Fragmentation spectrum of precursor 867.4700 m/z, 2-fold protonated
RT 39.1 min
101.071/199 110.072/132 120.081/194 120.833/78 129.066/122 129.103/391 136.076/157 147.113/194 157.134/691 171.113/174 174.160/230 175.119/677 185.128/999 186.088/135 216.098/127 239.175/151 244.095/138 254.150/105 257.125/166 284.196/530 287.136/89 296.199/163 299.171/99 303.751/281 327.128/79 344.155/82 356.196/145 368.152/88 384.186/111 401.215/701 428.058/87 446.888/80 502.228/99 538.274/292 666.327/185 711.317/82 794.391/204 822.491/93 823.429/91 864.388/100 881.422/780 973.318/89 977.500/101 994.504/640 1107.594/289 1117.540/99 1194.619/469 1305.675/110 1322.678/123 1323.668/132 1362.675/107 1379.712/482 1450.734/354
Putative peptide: ALVAGQSLISQQHPER - very high
Modifications: none; Theoretical neutral mass: 1732.9220 Da; Share of listed intensity explained: 73%; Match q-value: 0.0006; Source protein: Karst, isoform E (kst, A8JNJ6); Protein positions: 1717-1732; Protein's organism: Drosophila melanogaster; Neutral mass: 1732.925 Da; Order not fixed by the main ion series: A1-L2, P14-E15
Peak annotations:
101.071/199(immonium Q) 110.072/132(immonium H) 120.081/194(unknown) 120.833/78(unknown) 129.066/122(int AG) 129.103/391(unknown) 136.076/157(unknown) 147.113/194(unknown) 157.134/691(a2) 171.113/174(int VA) 174.160/230(unknown) 175.119/677(y1) 185.128/999(b2) 186.088/135(int GQ) 216.098/127(int QS) 239.175/151(unknown) 244.095/138(unknown) 254.150/105(unknown) 257.125/166(int QQ) 284.196/530(b3) 287.136/89(y2-NH3) 296.199/163(unknown) 299.171/99(unknown) 303.751/281(unknown) 327.128/79(unknown) 344.155/82(int SQQ) 356.196/145(int VAGQ) 368.152/88(unknown) 384.186/111(y3-NH3) 401.215/701(y3) 428.058/87(unknown) 446.888/80(unknown) 502.228/99(unknown) 538.274/292(y4) 666.327/185(y5) 711.317/82(unknown) 794.391/204(y6) 822.491/93(unknown) 823.429/91(y15-NH3^2) 864.388/100(y7-NH3) 881.422/780(y7) 973.318/89(unknown) 977.500/101(unknown) 994.504/640(y8) 1107.594/289(y9) 1117.540/99(unknown) 1194.619/469(y10) 1305.675/110(unknown) 1322.678/123(y11) 1323.668/132(unknown) 1362.675/107(y12-NH3) 1379.712/482(y12) 1450.734/354(y13)

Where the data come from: Material from Drosophila melanogaster was analysed. The sample: extract: affinity pull-down. Digestion of the proteins employed trypsin. Fragment spectra were generated by HCD and measured on Q Exactive.